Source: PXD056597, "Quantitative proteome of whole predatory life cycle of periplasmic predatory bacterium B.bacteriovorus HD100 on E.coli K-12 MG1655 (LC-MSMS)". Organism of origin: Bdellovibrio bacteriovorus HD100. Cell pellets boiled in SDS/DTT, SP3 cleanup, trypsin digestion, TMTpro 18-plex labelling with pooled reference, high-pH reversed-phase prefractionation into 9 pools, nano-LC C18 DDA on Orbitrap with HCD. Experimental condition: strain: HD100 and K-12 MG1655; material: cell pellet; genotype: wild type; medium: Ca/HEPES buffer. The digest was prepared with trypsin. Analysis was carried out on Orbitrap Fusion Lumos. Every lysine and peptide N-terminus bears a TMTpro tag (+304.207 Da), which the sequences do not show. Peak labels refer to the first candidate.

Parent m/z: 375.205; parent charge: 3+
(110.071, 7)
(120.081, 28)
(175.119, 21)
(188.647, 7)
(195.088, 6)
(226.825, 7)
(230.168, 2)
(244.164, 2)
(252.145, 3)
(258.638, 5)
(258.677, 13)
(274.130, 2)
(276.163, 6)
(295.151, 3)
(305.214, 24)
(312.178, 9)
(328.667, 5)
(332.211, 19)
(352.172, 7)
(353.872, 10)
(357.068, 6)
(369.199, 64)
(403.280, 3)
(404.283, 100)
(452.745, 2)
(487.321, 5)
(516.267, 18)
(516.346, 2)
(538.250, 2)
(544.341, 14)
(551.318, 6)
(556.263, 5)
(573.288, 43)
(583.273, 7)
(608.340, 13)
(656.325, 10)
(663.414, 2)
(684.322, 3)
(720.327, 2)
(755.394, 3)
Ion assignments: y1 = 175.119 | y2 = 312.178 | y3 = 369.199 | y4 = 516.267 | y4²⁺ = 258.638 | y5 = 573.288 | y6 = 720.327 | b1 = 404.283 | b2 = 551.318 | b3 = 608.340 | y2-NH3 = 295.151 | y3-NH3 = 352.172 | y5-NH3 = 556.263 | y6-CH4SO = 656.325 | b2-CH4SO = 487.321 | b3-CH4SO = 544.341 | precursor-CH4SO³⁺ = 353.872 | internal GH = 195.088 | H immonium = 110.071 | F immonium = 120.081 | whole tag = 305.214
Ranked matches:
#1 VM(+15.99)GFGHR	99%
Mods: oxidation on M2
Calculated monoisotopic mass: 1122.5929 Da
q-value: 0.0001
Residues the ladder does not order: none